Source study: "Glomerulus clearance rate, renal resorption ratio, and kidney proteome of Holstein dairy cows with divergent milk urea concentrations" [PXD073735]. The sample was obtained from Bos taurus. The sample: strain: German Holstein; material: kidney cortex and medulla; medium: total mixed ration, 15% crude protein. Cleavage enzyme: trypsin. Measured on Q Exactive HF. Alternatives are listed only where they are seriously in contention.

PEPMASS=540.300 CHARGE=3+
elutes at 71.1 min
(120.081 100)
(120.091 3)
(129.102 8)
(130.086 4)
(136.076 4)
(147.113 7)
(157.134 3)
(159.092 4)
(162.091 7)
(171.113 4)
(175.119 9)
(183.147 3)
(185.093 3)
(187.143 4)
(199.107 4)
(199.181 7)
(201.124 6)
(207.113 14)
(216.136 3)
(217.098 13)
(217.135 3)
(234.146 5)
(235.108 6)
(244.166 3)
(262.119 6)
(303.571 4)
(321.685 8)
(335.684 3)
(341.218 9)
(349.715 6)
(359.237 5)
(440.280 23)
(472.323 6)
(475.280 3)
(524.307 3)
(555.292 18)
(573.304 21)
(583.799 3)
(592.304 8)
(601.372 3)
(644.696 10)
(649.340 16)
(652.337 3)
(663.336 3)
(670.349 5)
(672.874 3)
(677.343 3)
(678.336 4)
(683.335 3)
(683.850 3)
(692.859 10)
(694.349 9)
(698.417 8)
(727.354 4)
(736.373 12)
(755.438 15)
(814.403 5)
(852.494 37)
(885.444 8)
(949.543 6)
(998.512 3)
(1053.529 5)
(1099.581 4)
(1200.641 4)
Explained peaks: 175.12 y1 +R; 359.24 y3 +AL; 472.32 y4 +L; 601.37 y5 +E; 698.42 y6 +P; 349.72 y6++; 755.44 y7 +G; 852.49 y8 +P; 949.54 y9 +P; 475.28 y9++; 573.30 b6; 670.35 b7 +P; 555.29 b6-H2O; 652.34 b7-H2O; 183.15 a2; 185.09 internal-SP; 524.31 internal-PELAL; 120.08 immonium F
Candidate: LPFAGSPPPGPELALR
Assignment confidence: 90%
Molecular formula: C76H119N19O20
Explained intensity: 47%
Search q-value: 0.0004
Protein: Carnosine synthase 1 (CARNS1, A0AAA9TNE9)
Residues: 353-368
Species: Bos taurus
Neutral mass: 1617.878 Da
Stretches of unproven order: L1-S6, A14-L15